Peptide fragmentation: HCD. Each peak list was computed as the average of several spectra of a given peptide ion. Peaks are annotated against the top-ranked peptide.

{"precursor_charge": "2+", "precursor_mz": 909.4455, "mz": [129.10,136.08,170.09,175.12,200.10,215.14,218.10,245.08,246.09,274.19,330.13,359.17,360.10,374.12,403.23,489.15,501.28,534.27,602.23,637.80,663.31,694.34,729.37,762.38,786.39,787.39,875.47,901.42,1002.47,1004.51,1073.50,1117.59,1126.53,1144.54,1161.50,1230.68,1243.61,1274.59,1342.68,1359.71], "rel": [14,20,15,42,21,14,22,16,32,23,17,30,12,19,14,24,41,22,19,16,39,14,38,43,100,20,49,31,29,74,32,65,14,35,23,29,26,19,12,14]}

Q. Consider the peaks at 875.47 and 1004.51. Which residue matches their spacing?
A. The observed gap, 129.04, agrees with the residue mass of glutamate (E), 129.04.

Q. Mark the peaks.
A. 175.12 (y1); 274.19 (y2); 403.23 (y3); 534.27 (y4); 663.31 (y5); 762.38 (y6); 875.47 (y7); 1004.51 (y8); 1117.59 (y9); 1230.68 (y10); 1359.71 (y11); 330.13 (b3); 360.10 (int. DDE); 374.12 (int. DEE); 489.15 (int. DDEE)

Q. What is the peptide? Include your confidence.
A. VDDEELLELVEMEVR (prob. 99%)

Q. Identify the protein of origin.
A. Elongation factor Tu 2 (tufB, P0CE48), residues 141 to 155 (shared; other genes: 1).

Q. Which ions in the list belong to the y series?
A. y1, y2, y3, y4, y5, y6, y7, y8, y9, y10 and y11.